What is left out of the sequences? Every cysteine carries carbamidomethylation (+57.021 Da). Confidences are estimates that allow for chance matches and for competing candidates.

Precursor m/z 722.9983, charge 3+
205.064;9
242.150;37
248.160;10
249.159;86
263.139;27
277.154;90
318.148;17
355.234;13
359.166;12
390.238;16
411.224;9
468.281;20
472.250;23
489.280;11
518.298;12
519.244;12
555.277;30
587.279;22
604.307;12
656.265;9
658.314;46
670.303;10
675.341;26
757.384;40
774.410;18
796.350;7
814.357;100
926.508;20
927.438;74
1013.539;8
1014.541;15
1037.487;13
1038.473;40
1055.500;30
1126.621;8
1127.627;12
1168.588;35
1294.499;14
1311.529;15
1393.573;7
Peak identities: none
Sequences that fit: no reliable match
Neutral mass: 2165.973 Da

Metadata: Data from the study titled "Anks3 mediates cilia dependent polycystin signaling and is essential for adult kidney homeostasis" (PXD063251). The sample was prepared from Mus musculus. The study asks how Anks3 mediates cilia-dependent polycystin signaling in the kidney. Anks3 was immunoprecipitated from primary kidney cell cultures of an inducible Pkd1 conditional mouse line, with (Pkd1 knockout) or without (wild type) in vitro doxycycline induction, three mice each. The Anks3 interactors and phosphorylation changes were compared by label-free proteomics. Conditions of this sample: strain: Pkd1 flox/flox; Pax8rtTA; TetOCre; material: primary kidney cell culture; extract: anti-Anks3 immunoprecipitate, 75 kDa gel band. Protease: trypsin. Acquisition instrument: Q Exactive Plus.